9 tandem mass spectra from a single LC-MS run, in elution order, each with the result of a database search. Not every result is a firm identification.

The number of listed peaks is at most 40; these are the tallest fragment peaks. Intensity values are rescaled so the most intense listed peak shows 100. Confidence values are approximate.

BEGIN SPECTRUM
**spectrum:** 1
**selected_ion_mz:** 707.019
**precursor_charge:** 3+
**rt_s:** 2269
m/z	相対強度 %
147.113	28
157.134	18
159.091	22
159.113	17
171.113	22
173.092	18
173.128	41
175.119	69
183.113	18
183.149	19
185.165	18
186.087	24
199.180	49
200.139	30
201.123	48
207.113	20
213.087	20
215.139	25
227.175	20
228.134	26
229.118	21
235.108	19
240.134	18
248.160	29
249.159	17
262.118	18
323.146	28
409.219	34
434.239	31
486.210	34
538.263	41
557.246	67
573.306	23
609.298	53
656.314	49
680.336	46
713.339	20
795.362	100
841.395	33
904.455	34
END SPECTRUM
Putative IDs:
1. (+57.02)-AGHYAVGQFNINNLEWTK (70%)
Observed mass: 2118.035 Da
Matched peaks:
557.246,b5
656.314,b6
904.455,y7
486.210,b4
841.395,b8
434.239,y3
248.160,y2
323.146,b3
147.113,y1
228.134,int. AVG
186.087,b2
159.091,imm W
713.339,b7

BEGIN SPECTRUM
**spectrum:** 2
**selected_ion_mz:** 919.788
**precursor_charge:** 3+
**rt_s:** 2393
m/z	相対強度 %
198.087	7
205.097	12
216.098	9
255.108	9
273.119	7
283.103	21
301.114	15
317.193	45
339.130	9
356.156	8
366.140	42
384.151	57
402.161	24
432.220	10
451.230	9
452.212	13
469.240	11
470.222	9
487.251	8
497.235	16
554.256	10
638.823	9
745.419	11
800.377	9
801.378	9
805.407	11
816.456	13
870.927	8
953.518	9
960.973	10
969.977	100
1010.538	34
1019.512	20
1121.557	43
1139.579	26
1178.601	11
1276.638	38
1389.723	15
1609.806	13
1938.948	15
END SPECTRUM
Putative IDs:
1. EGNTIGFVPTMGYLHEGHASLIDAAR at M+1 (99%)
Theoretical neutral mass: 2755.3388 Da; Bonds covered: 16 of 25; Observed mass: 2756.342 Da (M+1 peak)
Matched peaks:
969.977,y18++
384.151,b4-H2O
317.193,y3
1121.557,y21++
1276.638,y12
1010.538,y10
1139.579,y11
402.161,b4
283.103,b3-H2O
1019.512,y19++
497.235,b5-H2O
1938.948,y18
1389.723,y13
301.114,b3
816.456,y8
1609.806,y15
205.097,int. GF
745.419,y7
805.407,y15++
960.973,y18-H2O++
432.220,y4
554.256,b6-H2O
801.378,b8-NH3
638.823,y12++
216.098,int. NT
953.518,y9
800.377,b15-H2O++
870.927,y16++
273.119,a3
198.087,int. NT-H2O

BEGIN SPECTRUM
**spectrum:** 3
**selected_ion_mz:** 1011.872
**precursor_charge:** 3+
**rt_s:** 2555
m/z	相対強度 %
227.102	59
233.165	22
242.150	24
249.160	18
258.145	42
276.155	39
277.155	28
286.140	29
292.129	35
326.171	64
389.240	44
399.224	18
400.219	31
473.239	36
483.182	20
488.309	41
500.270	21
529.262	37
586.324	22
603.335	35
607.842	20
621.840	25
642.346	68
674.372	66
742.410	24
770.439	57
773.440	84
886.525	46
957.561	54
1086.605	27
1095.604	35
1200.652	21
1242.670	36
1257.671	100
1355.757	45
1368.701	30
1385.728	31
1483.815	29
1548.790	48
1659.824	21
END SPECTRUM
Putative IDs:
1. AAKEELKPEVFIQYQGNEAIVADVIEK at M+2 (99%)
Theoretical neutral mass: 3030.5914 Da; Bonds covered: 20 of 26; Observed mass: 3032.594 Da (M+2 peak)
Matched peaks:
1257.671,y12
773.440,y7
642.346,b6
674.372,y6
326.171,int. PEV
227.102,int. PE
770.439,b7
957.561,y9
1548.790,y14
886.525,y8
1355.757,b12
389.240,y3
258.145,y2-H2O
488.309,y4
276.155,y2
529.262,b5
473.239,int. PEVF
1242.670,b11
603.335,y5
292.129,int. QY
1095.604,b10
400.219,b4
1385.728,y13
1368.701,y13-NH3
1483.815,b13
286.140,int. VAD
1086.605,y10
621.840,b11++
242.150,int. IQ
742.410,b13++
586.324,int. PEVFI
1200.652,y11
500.270,int. KEEL
1659.824,y15-NH3
399.224,int. IVAD

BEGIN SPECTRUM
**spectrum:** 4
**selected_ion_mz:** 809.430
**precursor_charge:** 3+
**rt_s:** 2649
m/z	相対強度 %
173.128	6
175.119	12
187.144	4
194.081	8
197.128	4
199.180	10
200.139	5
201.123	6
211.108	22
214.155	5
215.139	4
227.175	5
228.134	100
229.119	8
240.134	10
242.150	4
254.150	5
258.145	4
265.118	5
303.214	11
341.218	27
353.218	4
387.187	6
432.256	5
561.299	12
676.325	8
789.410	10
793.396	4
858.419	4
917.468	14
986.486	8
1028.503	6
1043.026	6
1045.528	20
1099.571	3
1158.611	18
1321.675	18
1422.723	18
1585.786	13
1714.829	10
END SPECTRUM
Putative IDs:
1. VQIIGTVEYTYLQQLDEEKR at M+1 (99%)
Theoretical neutral mass: 2424.2537 Da; Bonds covered: 16 of 19; Observed mass: 2425.268 Da (M+1 peak)
Matched peaks:
228.134,b2
341.218,b3
211.108,b2-NH3
1045.528,y8
1422.723,y11
1158.611,y9
1321.675,y10
917.468,y7
1585.786,y12
175.119,y1
561.299,y4
303.214,y2
789.410,y6
199.180,int. II-CO
240.134,int. EK-H2O
1714.829,y13
676.325,y5
986.486,y16++
229.119,int. VE
1028.503,y8-NH3
387.187,int. EEK
201.123,int. TV
173.128,int. TV-CO
1043.026,y17++
214.155,int. QI-CO
200.139,a2
227.175,int. II
432.256,y3
265.118,int. YT
242.150,int. QI
258.145,int. EK
793.396,y12++
1099.571,y18++

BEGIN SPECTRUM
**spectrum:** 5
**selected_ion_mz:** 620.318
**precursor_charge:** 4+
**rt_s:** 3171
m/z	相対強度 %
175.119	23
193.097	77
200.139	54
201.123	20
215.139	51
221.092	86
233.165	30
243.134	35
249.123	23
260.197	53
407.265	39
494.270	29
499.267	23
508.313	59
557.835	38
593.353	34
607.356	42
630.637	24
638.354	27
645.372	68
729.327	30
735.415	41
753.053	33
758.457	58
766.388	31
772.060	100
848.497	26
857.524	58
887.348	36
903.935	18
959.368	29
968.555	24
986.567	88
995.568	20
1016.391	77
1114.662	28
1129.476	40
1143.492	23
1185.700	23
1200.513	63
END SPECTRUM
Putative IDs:
1. YGNDDDRVDEIAKEVLHTFIK at M+1 (95%)
Theoretical neutral mass: 2476.2234 Da; Bonds covered: 12 of 20; Observed mass: 2477.243 Da (M+1 peak)
Matched peaks:
772.060,y20+++
986.567,y8
221.092,b2
193.097,a2
645.372,y5
508.313,y4
758.457,y6
857.524,y7
200.139,int. AK
260.197,y2
215.139,int. EI-CO
407.265,y3
557.835,y9++
243.134,int. EI
593.353,y10++
753.053,y19+++
1114.662,y9
638.354,y16+++
968.555,y8-H2O
1185.700,y10
249.123,int. TF
499.267,int. LHTF

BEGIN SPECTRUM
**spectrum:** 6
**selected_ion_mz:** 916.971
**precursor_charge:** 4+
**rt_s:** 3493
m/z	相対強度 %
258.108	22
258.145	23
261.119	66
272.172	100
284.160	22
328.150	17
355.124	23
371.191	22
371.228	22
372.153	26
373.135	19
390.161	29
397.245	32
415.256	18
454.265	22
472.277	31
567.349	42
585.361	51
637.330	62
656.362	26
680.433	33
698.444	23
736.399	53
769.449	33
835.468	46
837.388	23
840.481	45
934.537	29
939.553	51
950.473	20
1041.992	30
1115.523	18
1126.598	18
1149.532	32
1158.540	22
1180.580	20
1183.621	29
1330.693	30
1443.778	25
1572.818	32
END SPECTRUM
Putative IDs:
1. LVDETTGKEM(+15.99)IRYDLGEDFSIETAVVVGELYR at M+1 (60%)
Observed mass: 3663.855 Da (M+1 peak)
Matched peaks:
637.330,y5
736.399,y6
835.468,y7
1149.532,b20-H2O++
934.537,y8
1158.540,b20++

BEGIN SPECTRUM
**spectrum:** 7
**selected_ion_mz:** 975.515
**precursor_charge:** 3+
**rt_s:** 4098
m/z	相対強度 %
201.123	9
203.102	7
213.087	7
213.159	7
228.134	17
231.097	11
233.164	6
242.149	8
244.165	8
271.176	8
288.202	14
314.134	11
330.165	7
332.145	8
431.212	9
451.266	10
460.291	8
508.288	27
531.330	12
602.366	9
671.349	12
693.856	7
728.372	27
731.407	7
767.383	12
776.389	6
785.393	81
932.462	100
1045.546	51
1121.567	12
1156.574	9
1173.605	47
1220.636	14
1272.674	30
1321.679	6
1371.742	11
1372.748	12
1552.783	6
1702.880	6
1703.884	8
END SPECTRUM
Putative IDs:
1. AKLFAAETAM(+15.99)AVTTEVVQLFGGYGYIR at M+2 (99%)
Theoretical neutral mass: 2921.4997 Da; Bonds covered: 18 of 26; Observed mass: 2923.523 Da (M+2 peak)
Matched peaks:
932.462,y8
785.393,y7
1045.546,y9
1173.605,y10
1272.674,y11
508.288,y4
728.372,y6
228.134,int. VQ
1220.636,b12
288.202,y2
767.383,b15-H2O++
1121.567,b11
1372.748,y12 isotope
671.349,y5
531.330,b5
314.134,int. TTE-H2O
231.097,int. ET
1371.742,y12
451.266,y3
602.366,b6
201.123,int. VT
431.212,int. VTTE
1156.574,y10-NH3
460.291,b4
242.149,int. QL
332.145,int. TTE
1703.884,y15 isotope
271.176,y2-NH3
731.407,b7
203.102,int. TT
330.165,int. TEV
213.087,int. ET-H2O
1321.679,b13
776.389,b15++
1702.880,y15

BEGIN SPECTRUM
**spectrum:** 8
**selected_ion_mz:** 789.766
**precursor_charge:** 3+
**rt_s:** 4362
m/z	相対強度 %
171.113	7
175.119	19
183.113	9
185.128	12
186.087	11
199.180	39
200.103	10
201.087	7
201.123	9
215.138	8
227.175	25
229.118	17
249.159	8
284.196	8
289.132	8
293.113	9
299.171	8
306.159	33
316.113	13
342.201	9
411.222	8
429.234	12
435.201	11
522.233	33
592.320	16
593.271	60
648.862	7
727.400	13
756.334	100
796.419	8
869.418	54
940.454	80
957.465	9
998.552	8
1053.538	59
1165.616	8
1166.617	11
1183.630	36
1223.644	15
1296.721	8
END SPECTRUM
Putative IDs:
1. LIDSLNASLAQGILAIYASEM(+15.99)R at M+2 (85%)
Theoretical neutral mass: 2364.2359 Da; Bonds covered: 8 of 21; Observed mass: 2366.276 Da (M+2 peak)
Matched peaks:
199.180,a2
1183.630,b12
227.175,b2
175.119,y1
727.400,b7
429.234,b4
1166.617,b12-H2O isotope
342.201,b3
1165.616,b12-H2O
411.222,b4-H2O
299.171,int. LNA
796.419,b8-H2O
1296.721,b13
998.552,b10
284.196,int. GIL

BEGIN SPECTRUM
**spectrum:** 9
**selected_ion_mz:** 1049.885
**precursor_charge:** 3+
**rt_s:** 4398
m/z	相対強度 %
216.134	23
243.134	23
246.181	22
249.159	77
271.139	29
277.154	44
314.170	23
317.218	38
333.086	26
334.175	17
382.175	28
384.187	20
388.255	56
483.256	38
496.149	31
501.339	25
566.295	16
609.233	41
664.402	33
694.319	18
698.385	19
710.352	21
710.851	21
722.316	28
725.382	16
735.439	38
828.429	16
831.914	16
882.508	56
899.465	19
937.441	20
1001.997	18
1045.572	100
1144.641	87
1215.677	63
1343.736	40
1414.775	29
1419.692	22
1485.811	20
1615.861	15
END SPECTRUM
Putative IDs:
1. IYGC(+57.02)DISKPATNVLEAAQAVYFAYLAAVK at M+1 (99%)
Theoretical neutral mass: 3145.6158 Da; Bonds covered: 19 of 28; Observed mass: 3146.633 Da (M+1 peak)
Matched peaks:
1045.572,y9
1144.641,y10
249.159,a2
1215.677,y11
882.508,y8
388.255,y4
277.154,b2
609.233,b5
1343.736,y12
735.439,y7
317.218,y3
483.256,int. PATNV
664.402,y6
496.149,int. YGC(+57.02)D
271.139,int. AAQ
1414.775,y13
722.316,b6
382.175,int. YFA
333.086,int. GC(+57.02)D
501.339,y5
314.170,int. LEA
216.134,int. SK
243.134,int. LE
1419.692,b13
246.181,y2
710.851,b13++ isotope
710.352,b13++
384.187,int. PATN
1485.811,y14
937.441,b8
694.319,a6
1001.997,b19++
334.175,b3

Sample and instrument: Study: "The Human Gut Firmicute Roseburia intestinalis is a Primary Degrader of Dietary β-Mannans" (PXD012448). The sample was sourced from Roseburia intestinalis L1-82. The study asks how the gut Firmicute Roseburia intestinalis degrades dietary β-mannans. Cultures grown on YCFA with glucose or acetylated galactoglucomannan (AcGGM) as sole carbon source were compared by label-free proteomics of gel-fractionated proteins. The sample: strain: L1-82; genome: PRJNA30005; medium: YCFA with 0.5% glucose; time: mid-exponential phase. Digested with trypsin. Data were collected with HCD fragmentation on Q Exactive.